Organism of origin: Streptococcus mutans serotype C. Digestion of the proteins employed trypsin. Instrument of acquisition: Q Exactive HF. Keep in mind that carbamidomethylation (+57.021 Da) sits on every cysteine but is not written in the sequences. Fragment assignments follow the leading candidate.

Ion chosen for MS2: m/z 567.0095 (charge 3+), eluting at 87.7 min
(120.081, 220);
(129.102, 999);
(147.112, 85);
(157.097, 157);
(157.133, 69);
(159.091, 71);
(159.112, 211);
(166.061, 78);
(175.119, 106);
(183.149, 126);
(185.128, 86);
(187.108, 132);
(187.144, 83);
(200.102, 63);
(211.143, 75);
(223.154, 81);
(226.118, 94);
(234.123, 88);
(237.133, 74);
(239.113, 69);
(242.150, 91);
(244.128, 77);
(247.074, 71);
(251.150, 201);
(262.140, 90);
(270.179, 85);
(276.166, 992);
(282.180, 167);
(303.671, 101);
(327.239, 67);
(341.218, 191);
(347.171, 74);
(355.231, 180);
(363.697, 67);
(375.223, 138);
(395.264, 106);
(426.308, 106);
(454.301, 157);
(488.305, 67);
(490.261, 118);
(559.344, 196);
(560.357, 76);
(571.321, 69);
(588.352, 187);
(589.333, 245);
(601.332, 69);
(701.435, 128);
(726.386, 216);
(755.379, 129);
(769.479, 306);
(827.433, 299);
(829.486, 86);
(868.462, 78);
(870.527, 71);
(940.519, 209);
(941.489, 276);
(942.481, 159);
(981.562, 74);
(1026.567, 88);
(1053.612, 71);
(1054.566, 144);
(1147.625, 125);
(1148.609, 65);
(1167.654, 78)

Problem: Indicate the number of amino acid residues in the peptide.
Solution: Residue count: 15.

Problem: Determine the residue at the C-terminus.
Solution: K, that is, lysine.

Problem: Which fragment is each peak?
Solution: y1 (147.112); y2 (262.140); y3 (375.223); y4 (488.305); y5 (559.344); y7 (769.479); y8 (870.527); b5 (588.352); b6 (701.435); b7 (829.486); y1-H2O (129.102); y2-H2O (244.128); y9-NH3 (981.562); b5-NH3 (571.321); a5 (560.357); imm. F (120.081)

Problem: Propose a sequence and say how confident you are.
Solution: KLAQFLQTPIAIIDK
Confidence in the match: 99%

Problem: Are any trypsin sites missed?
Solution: Cleavage did not occur after K1; the total is 1.

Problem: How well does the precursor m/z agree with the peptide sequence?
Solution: We calculate m/z 567.0099, so the error is -0.8 ppm.

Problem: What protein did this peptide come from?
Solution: Ribose-phosphate pyrophosphokinase 1 (prs1, Q8DWM2), residues 182 to 196.